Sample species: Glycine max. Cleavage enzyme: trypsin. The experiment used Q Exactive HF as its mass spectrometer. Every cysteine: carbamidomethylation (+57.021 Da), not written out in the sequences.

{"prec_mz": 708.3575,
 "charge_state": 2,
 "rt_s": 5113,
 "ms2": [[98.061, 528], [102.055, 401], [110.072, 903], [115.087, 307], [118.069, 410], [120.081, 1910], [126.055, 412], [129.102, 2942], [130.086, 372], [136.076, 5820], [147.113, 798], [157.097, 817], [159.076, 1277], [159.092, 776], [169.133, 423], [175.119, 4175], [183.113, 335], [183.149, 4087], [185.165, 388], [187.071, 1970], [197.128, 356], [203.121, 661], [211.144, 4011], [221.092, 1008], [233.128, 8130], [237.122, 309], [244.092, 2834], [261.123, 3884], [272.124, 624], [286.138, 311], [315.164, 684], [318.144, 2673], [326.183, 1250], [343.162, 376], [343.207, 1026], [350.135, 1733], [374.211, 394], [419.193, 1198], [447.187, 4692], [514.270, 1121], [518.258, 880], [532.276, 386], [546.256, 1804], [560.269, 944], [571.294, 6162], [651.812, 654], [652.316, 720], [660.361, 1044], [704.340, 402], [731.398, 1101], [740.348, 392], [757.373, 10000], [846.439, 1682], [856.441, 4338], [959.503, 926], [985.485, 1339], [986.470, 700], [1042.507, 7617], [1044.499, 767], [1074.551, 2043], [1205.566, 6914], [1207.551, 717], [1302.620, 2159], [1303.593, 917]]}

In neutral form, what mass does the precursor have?
Applying (m/z − 1.00728) × 2 yields 1414.700 Da.

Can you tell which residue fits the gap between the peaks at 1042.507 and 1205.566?
The residue mass of tyrosine (Y) is 163.063, which matches the gap of 163.059.

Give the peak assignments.
175.119,y1
343.207,y3
514.270,y5
571.294,y6
757.373,y7
856.441,y8
985.485,y9
1042.507,y10
1205.566,y11
1302.620,y12
651.812,y12(2+)
211.144,b2
374.211,b3
560.269,b5
326.183,y3-NH3
740.348,y7-NH3
183.149,a2
532.276,a5
159.076,internal-GE-CO
187.071,internal-GE
221.092,internal-YG
233.128,internal-PY-CO
261.123,internal-PY
286.138,internal-GEV
318.144,internal-PYG
350.135,internal-YGE
447.187,internal-PYGE
546.256,internal-PYGEV
102.055,E immonium
136.076,Y immonium
159.092,W immonium
652.316,y12(2+) M+1

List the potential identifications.
1) IPYGEVWGGNPAR, 0.99

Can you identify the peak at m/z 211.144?
m/z: 211.144 | Ion: b2 | Description: the first 2 residues (IP), charge 1+